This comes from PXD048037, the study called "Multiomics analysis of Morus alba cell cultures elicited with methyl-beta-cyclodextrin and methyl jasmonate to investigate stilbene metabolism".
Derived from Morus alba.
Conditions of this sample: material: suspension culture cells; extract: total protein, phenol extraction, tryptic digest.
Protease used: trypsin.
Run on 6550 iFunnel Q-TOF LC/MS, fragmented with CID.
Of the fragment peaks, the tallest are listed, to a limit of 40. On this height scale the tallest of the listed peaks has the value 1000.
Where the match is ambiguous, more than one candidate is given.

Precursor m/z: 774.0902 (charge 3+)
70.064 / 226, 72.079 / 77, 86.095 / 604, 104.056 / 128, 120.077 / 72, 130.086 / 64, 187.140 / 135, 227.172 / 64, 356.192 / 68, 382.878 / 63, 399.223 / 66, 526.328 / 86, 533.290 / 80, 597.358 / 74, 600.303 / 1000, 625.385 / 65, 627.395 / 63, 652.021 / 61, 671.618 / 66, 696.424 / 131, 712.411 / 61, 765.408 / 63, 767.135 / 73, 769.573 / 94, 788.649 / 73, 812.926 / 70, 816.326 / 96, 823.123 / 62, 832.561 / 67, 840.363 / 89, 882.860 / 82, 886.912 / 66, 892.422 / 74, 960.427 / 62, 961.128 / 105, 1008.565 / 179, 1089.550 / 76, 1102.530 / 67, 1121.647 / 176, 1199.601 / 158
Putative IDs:
#1 VALDLLAPSAGLPPIGAIEEMDK - 90%
Mods: none
Mass error: +4.0 ppm
Share of listed intensity explained: 62%
Observed mass: 2319.249 Da
Stretches of unproven order: V1-D4, P8-G11, P14-I15, G16-K23
Explained peaks:
70.064 / 226 [imm P], 72.079 / 77 [imm V], 86.095 / 604 [imm L/I], 104.056 / 128 [imm M], 120.077 / 72 [?], 130.086 / 64 [y1-NH3], 187.140 / 135 [?], 227.172 / 64 [?], 356.192 / 68 [?], 382.878 / 63 [?], 399.223 / 66 [b4], 526.328 / 86 [?], 533.290 / 80 [?], 597.358 / 74 [?], 600.303 / 1000 [y11²⁺], 625.385 / 65 [b6], 627.395 / 63 [?], 652.021 / 61 [?], 671.618 / 66 [?], 696.424 / 131 [b7], 712.411 / 61 [?], 765.408 / 63 [?], 767.135 / 73 [?], 769.573 / 94 [?], 788.649 / 73 [?], 812.926 / 70 [y16²⁺], 816.326 / 96 [?], 823.123 / 62 [?], 832.561 / 67 [?], 840.363 / 89 [?], 882.860 / 82 [?], 886.912 / 66 [?], 892.422 / 74 [y8], 960.427 / 62 [?], 961.128 / 105 [?], 1008.565 / 179 [b11], 1089.550 / 76 [?], 1102.530 / 67 [y10], 1121.647 / 176 [b12], 1199.601 / 158 [y11]